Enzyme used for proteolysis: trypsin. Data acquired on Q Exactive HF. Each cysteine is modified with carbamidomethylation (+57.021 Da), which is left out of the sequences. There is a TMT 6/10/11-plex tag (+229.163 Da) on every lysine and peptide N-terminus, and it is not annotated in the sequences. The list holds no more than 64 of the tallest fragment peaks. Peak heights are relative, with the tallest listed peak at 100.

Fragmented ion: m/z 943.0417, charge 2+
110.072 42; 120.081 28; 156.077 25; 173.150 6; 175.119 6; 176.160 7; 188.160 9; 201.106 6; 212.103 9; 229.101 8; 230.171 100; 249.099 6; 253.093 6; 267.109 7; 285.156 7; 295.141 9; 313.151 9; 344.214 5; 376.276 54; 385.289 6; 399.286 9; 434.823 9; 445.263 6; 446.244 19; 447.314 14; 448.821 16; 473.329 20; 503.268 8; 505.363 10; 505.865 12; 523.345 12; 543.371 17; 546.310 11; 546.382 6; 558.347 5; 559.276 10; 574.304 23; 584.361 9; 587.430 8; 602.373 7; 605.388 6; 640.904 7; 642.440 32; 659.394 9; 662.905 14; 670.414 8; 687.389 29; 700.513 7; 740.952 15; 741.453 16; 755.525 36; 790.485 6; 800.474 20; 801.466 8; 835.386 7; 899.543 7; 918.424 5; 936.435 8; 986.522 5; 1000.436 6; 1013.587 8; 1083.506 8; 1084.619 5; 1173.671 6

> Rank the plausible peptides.
TDGALLVNAMFFK (firm, 99%)

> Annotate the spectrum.
120.081 (imm F), 230.171 (intact tag), 285.156 (int(VNA)), 376.276 (y1), 446.244 (b2), 503.268 (b3), 523.345 (y2), 546.310 (a4), 574.304 (b4), 659.394 (a5), 670.414 (y3), 687.389 (b5), 800.474 (b6), 899.543 (b7), 1013.587 (b8), 1084.619 (b9)